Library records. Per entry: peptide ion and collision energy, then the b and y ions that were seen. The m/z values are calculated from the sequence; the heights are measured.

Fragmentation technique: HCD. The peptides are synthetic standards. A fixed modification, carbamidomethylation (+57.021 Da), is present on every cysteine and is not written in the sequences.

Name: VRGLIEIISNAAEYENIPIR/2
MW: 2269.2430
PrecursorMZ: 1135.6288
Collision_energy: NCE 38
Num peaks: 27
175.119 100 y1
256.177 27 b2
313.198 6 b3
385.256 85 y3
426.282 16 b4
498.340 24 y4
539.366 6 b5
583.848 25 b11^2
612.383 68 y5
668.409 69 b6
741.425 8 y6
781.493 33 b7
894.577 33 b8
904.489 59 y7
981.609 5 b9
1033.531 9 y8
1095.652 9 b10
1104.568 22 y9
1166.689 6 b11
1175.605 23 y10
1237.726 9 b12
1289.648 9 y11
1366.769 35 b13
1376.680 50 y12
1489.765 38 y13
1602.849 29 y14
1731.891 7 y15

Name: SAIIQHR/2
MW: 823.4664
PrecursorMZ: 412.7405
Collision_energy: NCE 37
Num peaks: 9
159.076 33 b2
175.119 63 y1
272.160 6 b3
277.164 5 y4^2
312.178 27 y2
440.236 56 y3
553.320 100 y4
666.405 39 y5
737.442 4 y6

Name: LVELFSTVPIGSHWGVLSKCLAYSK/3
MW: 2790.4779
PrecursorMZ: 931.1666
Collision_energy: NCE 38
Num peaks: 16
147.113 26 y1
199.108 16 y3^2
213.160 100 b2
234.145 30 y2
342.202 66 b3
397.208 22 y3
468.245 18 y4
581.329 14 y5
741.360 11 y6
951.998 17 y17^2
956.487 17 y8
1069.571 17 y9
1162.627 10 b21^2
1225.649 23 y22^2
1225.661 23 y11
1411.740 16 y12

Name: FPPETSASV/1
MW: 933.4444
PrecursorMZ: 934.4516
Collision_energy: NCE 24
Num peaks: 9
245.128 34 b2
464.235 5 y5
471.224 34 b4
572.271 38 b5
659.304 24 b6
690.330 75 y7
730.341 100 b7
787.383 86 y8
817.373 70 b8